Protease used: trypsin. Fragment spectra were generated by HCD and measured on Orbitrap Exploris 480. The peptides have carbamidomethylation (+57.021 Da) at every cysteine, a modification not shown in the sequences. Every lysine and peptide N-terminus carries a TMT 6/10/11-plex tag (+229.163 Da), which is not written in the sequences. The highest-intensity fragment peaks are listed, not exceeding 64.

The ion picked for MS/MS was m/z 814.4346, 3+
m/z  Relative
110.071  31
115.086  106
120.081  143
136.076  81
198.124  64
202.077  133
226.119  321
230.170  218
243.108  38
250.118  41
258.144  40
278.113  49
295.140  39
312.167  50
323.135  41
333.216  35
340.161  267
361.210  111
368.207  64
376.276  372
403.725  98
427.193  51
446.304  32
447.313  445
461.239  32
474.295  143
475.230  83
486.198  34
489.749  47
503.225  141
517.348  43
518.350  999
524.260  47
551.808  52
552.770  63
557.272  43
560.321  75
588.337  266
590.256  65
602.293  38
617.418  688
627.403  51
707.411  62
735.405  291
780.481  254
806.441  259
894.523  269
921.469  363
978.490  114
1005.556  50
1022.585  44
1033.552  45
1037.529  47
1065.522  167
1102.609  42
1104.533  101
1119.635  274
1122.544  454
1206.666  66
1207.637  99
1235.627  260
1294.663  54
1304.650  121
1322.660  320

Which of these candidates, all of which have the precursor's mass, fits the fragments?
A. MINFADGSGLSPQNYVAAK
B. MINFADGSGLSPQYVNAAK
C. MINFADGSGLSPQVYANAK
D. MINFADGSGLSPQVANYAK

A fits best. Count the b and y ions that match: 21 for A, 19 for B, 18 for C and 18 for D.

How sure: 0.99
Fragment annotation: 376.28 y1 +K, 447.31 y2 +A, 518.35 y3 +A, 617.42 y4 +V, 780.48 y5 +Y, 894.52 y6 +N, 1022.59 y7 +Q, 1119.64 y8 +P, 560.32 y8++, 1206.67 y9 +S, 361.21 b1 +M, 474.30 b2 +I, 588.34 b3 +N, 735.41 b4 +F, 806.44 b5 +A, 921.47 b6 +D, 978.49 b7 +G, 1065.52 b8 +S, 1122.54 b9 +G, 1235.63 b10 +L, 1322.66 b11 +S, 1005.56 y7-NH3, 1102.61 y8-NH3, 551.81 y8-NH3++, 1104.53 b9-H2O, 1304.65 b11-H2O, 333.22 a1, 446.30 a2, 707.41 a4, 1037.53 a8, 1207.64 a10, 1294.66 a11, 198.12 int. PQ-CO, 226.12 int. PQ, 243.11 int. QN, 250.12 int. NY-CO, 258.14 int. SGL, 278.11 int. NY, 340.16 int. PQN, 427.19 int. SPQN, 503.23 int. PQNY, 602.29 int. PQNYV, 120.08 immonium F, 136.08 immonium Y, 230.17 tag ion